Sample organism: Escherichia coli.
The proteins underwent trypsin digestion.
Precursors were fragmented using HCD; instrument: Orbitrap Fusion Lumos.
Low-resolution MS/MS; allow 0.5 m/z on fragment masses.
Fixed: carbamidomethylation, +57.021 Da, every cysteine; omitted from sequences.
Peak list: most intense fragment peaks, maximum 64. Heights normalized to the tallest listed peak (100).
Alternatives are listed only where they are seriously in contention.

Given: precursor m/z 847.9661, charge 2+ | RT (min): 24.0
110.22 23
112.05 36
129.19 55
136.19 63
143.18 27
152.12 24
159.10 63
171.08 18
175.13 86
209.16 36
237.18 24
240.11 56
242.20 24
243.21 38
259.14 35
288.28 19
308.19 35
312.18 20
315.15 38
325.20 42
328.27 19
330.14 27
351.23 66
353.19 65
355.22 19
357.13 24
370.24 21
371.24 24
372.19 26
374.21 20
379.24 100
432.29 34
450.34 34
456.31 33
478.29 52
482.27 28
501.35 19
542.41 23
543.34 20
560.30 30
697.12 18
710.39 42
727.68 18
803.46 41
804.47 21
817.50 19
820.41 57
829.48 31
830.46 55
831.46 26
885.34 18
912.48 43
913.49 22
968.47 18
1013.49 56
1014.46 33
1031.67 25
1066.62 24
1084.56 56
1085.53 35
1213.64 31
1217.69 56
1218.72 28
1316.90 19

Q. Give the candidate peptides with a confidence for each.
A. VAAHVWSADEKLQLK (0.99)

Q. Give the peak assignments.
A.
379.24	b4
159.10	imm W
1217.69	y10
129.19	y1-H2O
478.29	b5
1218.72	y10 M+1
143.18	a2
1031.67	y9
371.24	y3-NH3
1066.62	b10
242.20	b3
110.22	imm H
370.24	y3-H2O
1316.90	y11
501.35	y4
727.68	y12^2
171.08	b2

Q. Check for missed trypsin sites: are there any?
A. 1 missed, following K11.

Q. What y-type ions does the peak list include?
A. y4, y9, y10, y11 and y12.

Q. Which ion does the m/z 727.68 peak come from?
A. For m/z 727.68, the assignment is y12^2: the last 12 residues (HVWSADEKLQLK), charge 2+.